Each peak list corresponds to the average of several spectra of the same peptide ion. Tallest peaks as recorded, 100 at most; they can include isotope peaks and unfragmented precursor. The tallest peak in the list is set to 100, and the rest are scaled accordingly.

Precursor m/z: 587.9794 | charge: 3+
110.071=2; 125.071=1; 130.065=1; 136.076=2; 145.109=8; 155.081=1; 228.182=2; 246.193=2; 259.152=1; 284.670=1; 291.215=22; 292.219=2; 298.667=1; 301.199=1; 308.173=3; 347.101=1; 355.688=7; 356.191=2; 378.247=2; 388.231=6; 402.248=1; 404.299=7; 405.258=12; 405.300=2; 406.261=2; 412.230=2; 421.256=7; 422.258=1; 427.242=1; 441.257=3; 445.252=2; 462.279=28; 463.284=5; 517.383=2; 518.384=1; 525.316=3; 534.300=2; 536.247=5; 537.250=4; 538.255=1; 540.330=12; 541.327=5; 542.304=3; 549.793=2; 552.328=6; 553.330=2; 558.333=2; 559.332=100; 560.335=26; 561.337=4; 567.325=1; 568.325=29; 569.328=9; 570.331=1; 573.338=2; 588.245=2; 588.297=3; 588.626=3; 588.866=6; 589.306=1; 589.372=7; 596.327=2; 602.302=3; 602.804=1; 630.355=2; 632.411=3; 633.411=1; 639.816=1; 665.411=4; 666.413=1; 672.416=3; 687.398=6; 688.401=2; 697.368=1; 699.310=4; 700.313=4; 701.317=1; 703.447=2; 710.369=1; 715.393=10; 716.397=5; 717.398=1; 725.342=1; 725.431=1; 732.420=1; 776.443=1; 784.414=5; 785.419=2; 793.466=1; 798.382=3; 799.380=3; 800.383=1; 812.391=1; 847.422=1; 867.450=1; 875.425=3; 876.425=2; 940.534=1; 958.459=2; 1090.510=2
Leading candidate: [+144.1021]-YLFFC[+57.0215]TNIPGNK[+144.1021] (confidence 0.99)
Modified residues: an iTRAQ 4-plex tag on the N-terminus, carbamidomethylation on C5 and an iTRAQ 4-plex tag on K12
Molecular formula: C77[13C]6H124N18[15N]2O20S
Calculated mass: 1760.9163 Da
Explained intensity: 68%
Residues whose order the peaks leave open: T6-N7
Fragment annotation: 559.332 y4+, 568.325 b3+, 462.279 y3+, 560.335 y4+ M+1, 291.215 y1+, 540.330 a3+, 405.258 y2+, 715.393 b4+, 569.328 b3+ M+1, 145.109 intact tag, 421.256 b2+, 687.398 a4+, 388.231 y2-NH3+, 716.397 b4+ M+1, 541.327 y4-H2O+, 463.284 y3+ M+1, 561.337 y4+ M+2, 875.425 b5+, 542.304 y4-NH3+, 308.173 b1+, 672.416 y5+, 292.219 y1+ M+1, 688.401 a4+ M+1, 136.076 immonium Y, 1090.510 b7+, 958.459 b6-H2O+, 445.252 y3-NH3+, 406.261 y2+ M+1, 876.425 b5+ M+1, 570.331 b3+ M+2, 847.422 a5+, 155.081 internal PG, 422.258 b2+ M+1, 717.398 b4+ M+2

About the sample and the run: This one is from Plasmodium falciparum. The method of fragmentation was HCD.